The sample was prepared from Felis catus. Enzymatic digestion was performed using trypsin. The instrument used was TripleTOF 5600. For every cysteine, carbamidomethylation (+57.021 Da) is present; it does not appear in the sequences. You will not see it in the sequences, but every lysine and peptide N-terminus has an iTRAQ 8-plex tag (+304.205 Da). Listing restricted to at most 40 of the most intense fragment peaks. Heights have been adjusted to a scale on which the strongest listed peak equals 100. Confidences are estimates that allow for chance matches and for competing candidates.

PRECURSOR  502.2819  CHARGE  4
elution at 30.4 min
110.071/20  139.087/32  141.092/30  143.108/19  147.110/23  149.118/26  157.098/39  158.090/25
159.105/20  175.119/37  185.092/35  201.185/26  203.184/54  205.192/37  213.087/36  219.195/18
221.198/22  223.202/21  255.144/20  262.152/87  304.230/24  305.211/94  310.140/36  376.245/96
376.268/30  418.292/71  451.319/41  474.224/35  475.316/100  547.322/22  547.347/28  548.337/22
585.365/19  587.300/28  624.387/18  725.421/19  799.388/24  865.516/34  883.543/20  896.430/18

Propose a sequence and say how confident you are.
- LEMKPPDIPDSR, probability 0.99

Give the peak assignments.
305.211	tag ion
262.152	y(2)+
418.292	b(1)+
175.119	y(1)+
310.140	PPD internal
474.224	y(4)+
547.347	b(2)+
587.300	y(5)+
158.090	y(1)-NH3+
799.388	y(7)+
547.322	b(4)-NH3++
896.430	y(8)+

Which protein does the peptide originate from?
Titin (TTN, A0ABI8A553), residues 10162 to 10173.

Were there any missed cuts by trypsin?
Count: 0.